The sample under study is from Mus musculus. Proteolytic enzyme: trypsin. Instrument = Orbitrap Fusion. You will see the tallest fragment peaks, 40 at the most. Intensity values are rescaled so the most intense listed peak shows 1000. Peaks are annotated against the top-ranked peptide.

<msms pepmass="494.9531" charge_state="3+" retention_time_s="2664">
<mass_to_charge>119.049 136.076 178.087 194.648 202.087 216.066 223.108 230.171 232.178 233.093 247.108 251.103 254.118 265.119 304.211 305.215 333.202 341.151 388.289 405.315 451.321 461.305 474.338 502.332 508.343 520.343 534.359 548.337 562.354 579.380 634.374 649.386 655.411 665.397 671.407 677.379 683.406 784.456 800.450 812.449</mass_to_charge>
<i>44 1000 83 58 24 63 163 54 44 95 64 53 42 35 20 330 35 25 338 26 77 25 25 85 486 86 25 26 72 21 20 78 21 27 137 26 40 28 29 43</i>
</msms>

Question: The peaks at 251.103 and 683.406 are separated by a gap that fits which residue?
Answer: Gap 432.303: lysine (K) with a TMTpro tag, residue mass 432.302.

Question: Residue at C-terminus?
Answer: Lysine (K).

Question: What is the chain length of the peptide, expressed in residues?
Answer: Number of residues: 7.

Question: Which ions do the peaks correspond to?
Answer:
imm Y 136.076
a2+ 223.108
b2-H2O+ 233.093
b2+ 251.103
tag ion 305.215
b3-H2O++ 333.202
y1+ 451.321
SK(tmtpro)-H2O internal 502.332
y2+ 508.343
SK(tmtpro) internal 520.343
K(tmtpro)E-CO internal 534.359
K(tmtpro)E internal 562.354
SK(tmtpro)E internal 649.386
a3+ 655.411
b3-H2O+ 665.397
y3+ 671.407
b3+ 683.406
a4+ 784.456
y4+ 800.450
b4+ 812.449

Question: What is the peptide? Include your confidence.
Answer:
1. YSK(tmtpro)EYGK(tmtpro), 99%

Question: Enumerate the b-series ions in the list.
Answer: b2, b3 and b4.

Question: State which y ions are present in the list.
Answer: y1, y2, y3 and y4.

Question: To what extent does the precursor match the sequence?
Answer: Theory gives m/z 494.9531; the error is then 0.0 ppm.

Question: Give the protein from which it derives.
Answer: IST1 homolog (Ist1, Q9CX00), residues 128 to 134.